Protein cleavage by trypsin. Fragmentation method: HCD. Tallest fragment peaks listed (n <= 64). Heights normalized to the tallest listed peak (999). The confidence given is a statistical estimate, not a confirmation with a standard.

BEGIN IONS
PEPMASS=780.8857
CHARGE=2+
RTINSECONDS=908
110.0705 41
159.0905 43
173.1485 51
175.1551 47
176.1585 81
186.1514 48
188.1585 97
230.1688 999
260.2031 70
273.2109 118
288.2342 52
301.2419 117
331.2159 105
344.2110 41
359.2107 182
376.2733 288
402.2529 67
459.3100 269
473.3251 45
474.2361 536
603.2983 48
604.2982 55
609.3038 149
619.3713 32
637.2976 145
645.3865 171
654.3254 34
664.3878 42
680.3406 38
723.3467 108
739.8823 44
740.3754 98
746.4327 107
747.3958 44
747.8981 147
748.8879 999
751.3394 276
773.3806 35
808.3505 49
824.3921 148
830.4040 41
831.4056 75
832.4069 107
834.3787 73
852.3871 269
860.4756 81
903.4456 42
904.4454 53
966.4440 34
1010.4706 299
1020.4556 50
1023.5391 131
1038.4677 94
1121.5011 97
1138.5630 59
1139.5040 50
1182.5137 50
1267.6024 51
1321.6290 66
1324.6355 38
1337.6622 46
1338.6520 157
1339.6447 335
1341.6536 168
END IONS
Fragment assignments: 376.2733 y1 +K(+229.16) | 359.2107 b1 +(+229.16)-E | 474.2361 b2 +D | 637.2976 b3 +Y | 751.3394 b4 +N | 852.3871 b5 +T | 1038.4677 b6 +W | 459.3100 y2-CH4SO | 645.3865 y3-CH4SO | 746.4327 y4-CH4SO | 860.4756 y5-CH4SO | 1023.5391 y6-CH4SO | 1138.5630 y7-CH4SO | 834.3787 b5-H2O | 1020.4556 b6-H2O | 1121.5011 b7-CH4SO | 331.2159 a1 | 609.3038 a3 | 723.3467 a4 | 824.3921 a5 | 1010.4706 a6 | 748.8879 p-CH4SO++ | 159.0905 imm(W) | 230.1688 whole tag
Putative IDs:
1) (+229.16)-EDYNTWM(+15.99)K(+229.16): very strong
Formula: C64[13C]8H107N13[15N]2O21S | Monoisotopic mass: 1559.7696 Da | Precursor error: -8.1 ppm | Explained intensity: 67% | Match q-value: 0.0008 | Precursor neutral mass: 1559.757 Da | Stretches of unproven order: none